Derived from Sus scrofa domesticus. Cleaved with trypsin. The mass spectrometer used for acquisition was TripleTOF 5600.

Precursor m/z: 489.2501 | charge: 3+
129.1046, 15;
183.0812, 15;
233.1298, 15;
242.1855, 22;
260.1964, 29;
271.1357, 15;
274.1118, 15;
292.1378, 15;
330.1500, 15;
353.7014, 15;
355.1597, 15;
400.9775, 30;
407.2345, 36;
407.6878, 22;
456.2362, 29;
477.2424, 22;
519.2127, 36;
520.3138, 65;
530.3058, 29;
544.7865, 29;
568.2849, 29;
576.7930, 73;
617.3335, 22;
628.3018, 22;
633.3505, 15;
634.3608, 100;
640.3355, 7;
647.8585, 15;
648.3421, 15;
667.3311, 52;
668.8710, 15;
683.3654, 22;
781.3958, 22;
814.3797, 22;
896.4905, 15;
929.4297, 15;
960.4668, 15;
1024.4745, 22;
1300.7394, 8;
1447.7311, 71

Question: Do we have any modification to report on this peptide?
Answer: Yes, specifically oxidation on M7 and oxidation on M10.

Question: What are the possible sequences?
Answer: {"EALKNEM(ox)NIM(ox)IK": "99%"}

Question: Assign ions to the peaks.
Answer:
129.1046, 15 none;
183.0812, 15 none;
233.1298, 15 none;
242.1855, 22 y2-H2O;
260.1964, 29 y2;
271.1357, 15 none;
274.1118, 15 none;
292.1378, 15 none;
330.1500, 15 none;
353.7014, 15 none;
355.1597, 15 none;
400.9775, 30 none;
407.2345, 36 y3;
407.6878, 22 b7-H2O++;
456.2362, 29 none;
477.2424, 22 none;
519.2127, 36 none;
520.3138, 65 y4;
530.3058, 29 none;
544.7865, 29 none;
568.2849, 29 y9-NH3++;
576.7930, 73 y9++;
617.3335, 22 y5-NH3;
628.3018, 22 none;
633.3505, 15 none;
634.3608, 100 y5;
640.3355, 7 none;
647.8585, 15 none;
648.3421, 15 none;
667.3311, 52 b6-H2O;
668.8710, 15 none;
683.3654, 22 none;
781.3958, 22 y6;
814.3797, 22 b7-H2O;
896.4905, 15 none;
929.4297, 15 none;
960.4668, 15 none;
1024.4745, 22 y8;
1300.7394, 8 none;
1447.7311, 71 none

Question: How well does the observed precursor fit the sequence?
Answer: Calculated m/z: 489.2512; error: -2.2 ppm.

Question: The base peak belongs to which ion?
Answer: m/z 634.3608 corresponds to y5, i.e. the last 5 residues (NIMIK), charge 1+.